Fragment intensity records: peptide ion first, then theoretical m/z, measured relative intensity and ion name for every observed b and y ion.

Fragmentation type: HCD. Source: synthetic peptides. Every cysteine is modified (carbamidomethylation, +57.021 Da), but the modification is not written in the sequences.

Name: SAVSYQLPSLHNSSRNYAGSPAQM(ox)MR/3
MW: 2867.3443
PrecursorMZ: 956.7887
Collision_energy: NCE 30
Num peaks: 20
159.0764 15 b2
175.1190 5 y1
227.1011 3 y3 2+
258.1448 23 b3
345.1768 20 b4
508.2402 5 b5
636.2988 15 b6
749.3828 19 b7
786.3563 11 y14 2+
843.3777 5 y15 2+
871.4344 18 b16 2+
893.3968 5 y8
911.9072 15 y16 2+
968.4493 5 y17 2+
1060.4917 100 y19 2+
1060.5115 100 b20 2+
1117.0337 28 y20 2+
1181.0630 10 y21 2+
1262.5946 5 y22 2+
1306.1106 9 y23 2+

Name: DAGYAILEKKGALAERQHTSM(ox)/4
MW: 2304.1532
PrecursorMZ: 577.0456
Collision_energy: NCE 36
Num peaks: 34
166.0532 56 y1
187.0713 100 b2
244.0928 43 b3
246.0996 1 y4 2+
253.0853 46 y2
354.1329 13 y3
388.1794 3 y6 2+
407.1561 5 b4
452.7007 1 y7 2+
478.1932 3 b5
488.2193 2 y8 2+
491.1919 5 y4
491.5928 6 y13 3+
534.6070 3 y14 3+
545.3006 3 b10 2+
572.3017 17 y15 3+
591.2773 1 b6
608.7906 12 y11 2+
609.9963 18 y16 3+
633.6754 32 y17 3+
672.8381 16 y12 2+
688.0298 9 y18 3+
707.0370 30 y19 3+
730.7161 1 y20 3+
736.8856 15 y13 2+
801.4069 15 y14 2+
857.9489 26 y15 2+
904.3942 3 y7
914.4909 7 y16 2+
950.0095 8 y17 2+
975.4313 4 y8
1088.5153 2 y9
1095.5704 1 y20 2+
1216.5739 2 y11

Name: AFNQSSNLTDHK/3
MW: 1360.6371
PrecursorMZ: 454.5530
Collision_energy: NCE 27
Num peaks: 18
147.1128 14 y1
219.1128 47 b2
284.1717 37 y2
333.1557 3 b3
399.1987 18 y3
407.7063 6 y7 2+
451.2223 30 y8 2+
461.2143 4 b4
500.2463 56 y4
515.2516 22 y9 2+
548.2463 4 b5
572.2731 100 y10 2+
613.3304 20 y5
645.8073 29 y11 2+
727.3734 21 y6
749.3213 3 b7
814.4053 28 y7
901.4374 73 y8

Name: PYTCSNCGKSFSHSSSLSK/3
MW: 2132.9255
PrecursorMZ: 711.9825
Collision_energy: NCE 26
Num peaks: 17
147.1128 9 y1
234.1448 4 y2
261.1234 20 b2
362.1711 5 b3
533.7618 5 y10 2+
608.3250 3 y6
763.3568 5 y14 2+
763.8112 5 b13 2+
806.8729 9 y15 2+
832.4159 6 y8
850.8432 4 b15 2+
886.8882 25 y16 2+
937.4120 100 y17 2+
950.9012 3 b17 2+
994.4173 5 b18 2+
1018.9437 41 y18 2+
1066.5164 11 y10

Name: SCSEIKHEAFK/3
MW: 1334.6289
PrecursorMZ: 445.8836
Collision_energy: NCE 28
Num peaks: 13
147.1128 16 y1
248.0699 18 b2
294.1812 4 y2
316.1635 9 y5 2+
365.2183 4 y3
380.2110 4 y6 2+
436.7531 11 y7 2+
494.2609 8 y4
521.7347 4 b9 2+
544.7904 100 y9 2+
624.8057 24 y10 2+
631.3198 11 y5
759.4148 5 y6

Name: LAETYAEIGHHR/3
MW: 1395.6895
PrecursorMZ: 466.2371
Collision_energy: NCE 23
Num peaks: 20
175.1190 3 y1
185.1284 31 b2
253.6328 1 y4 2+
310.1748 2 y5 2+
312.1779 3 y2
314.1711 4 b3
374.6961 1 y6 2+
410.2146 7 y7 2+
415.2187 1 b4
449.2368 2 y3
491.7463 14 y8 2+
506.2582 7 y4
542.2701 29 y9 2+
543.2667 4 b10 2+
606.7914 100 y10 2+
619.3423 4 y5
642.3100 63 y11 2+
748.3849 2 y6
819.4220 3 y7
982.4854 1 y8

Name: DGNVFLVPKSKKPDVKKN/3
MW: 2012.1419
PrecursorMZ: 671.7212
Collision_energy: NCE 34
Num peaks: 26
133.0608 13 y1
173.0557 25 b2
261.1557 73 y2
287.0986 100 b3
350.7030 7 y6 2+
386.1670 18 b4
389.2507 9 y3
414.7505 2 y7 2+
488.3191 9 y4
522.3140 2 y9 2+
533.2354 4 b5
586.3615 3 y10 2+
603.3461 2 y5
634.8879 47 y11 2+
646.3195 2 b6
657.3824 1 b12 2+
684.4221 14 y12 2+
700.3988 15 y6
740.9641 6 y13 2+
745.3879 1 b7
828.4938 3 y7
864.0325 3 y15 2+
956.5887 2 y8
1043.6207 5 y9
1171.7157 1 y10
1268.7686 2 y11

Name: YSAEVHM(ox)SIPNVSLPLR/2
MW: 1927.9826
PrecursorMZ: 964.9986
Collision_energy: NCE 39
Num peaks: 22
175.1190 26 y1
251.1026 13 b2
288.2030 2 y2
322.1397 7 b3
385.2558 27 y3
451.1823 22 b4
498.3398 10 y4
550.2507 5 b5
566.2606 1 b10 2+
585.3719 13 y5
684.4403 8 y6
687.3097 14 b6
690.3768 1 y12 2+
798.4832 4 y7
834.3451 4 b7
895.5359 100 y8
921.3771 3 b8
1008.6201 18 y9
1034.4612 2 b9
1095.6521 46 y10
1242.6875 3 y11
1379.7463 1 y12

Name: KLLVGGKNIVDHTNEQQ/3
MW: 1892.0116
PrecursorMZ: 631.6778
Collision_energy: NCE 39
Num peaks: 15
147.0764 100 y1
242.1863 32 b2
275.1350 5 y2
355.2704 41 b3
405.7634 5 b8 2+
454.3388 35 b4
462.3055 6 b9 2+
511.3603 8 b5
568.3817 10 b6
637.8826 11 b12 2+
688.4064 6 b13 2+
696.4767 22 b7
745.4279 10 b14 2+
809.9492 15 b15 2+
1022.6721 7 b10

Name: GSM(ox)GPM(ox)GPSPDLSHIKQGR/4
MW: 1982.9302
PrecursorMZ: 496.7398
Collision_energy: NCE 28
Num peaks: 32
145.0608 3 b2
175.1190 2 y1
232.1404 2 y2
292.0962 1 b3
301.1927 1 y5 2+
349.1176 3 b4
360.1990 3 y3
369.7221 3 y6 2+
384.2158 24 y10 3+
413.2381 3 y7 2+
445.5774 13 y12 3+
446.1704 3 b5
464.5845 2 y13 3+
469.7802 14 y8 2+
488.2939 6 y4
527.2936 13 y9 2+
545.9472 8 y15 3+
564.9544 9 y16 3+
575.8200 100 y10 2+
593.2058 3 b6
601.3780 3 y5
613.9662 7 y17 3+
619.3360 26 y11 2+
650.2272 6 b7
667.8624 18 y12 2+
696.3731 32 y13 2+
738.4370 3 y6
769.8908 2 y14 2+
825.4689 3 y7
834.3121 1 b9
1053.5800 1 y9
1150.6327 2 y10

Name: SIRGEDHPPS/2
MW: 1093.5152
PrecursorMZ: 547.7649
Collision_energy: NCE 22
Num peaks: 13
203.1026 3 y2
300.1554 100 y3
357.2245 1 b3
398.1908 7 b7 2+
437.2143 4 y4
446.7172 21 b8 2+
495.2436 3 b9 2+
504.2489 1 y9 2+
543.2885 4 b5
552.2413 3 y5
658.3155 10 b6
738.3053 1 y7
795.3744 87 b7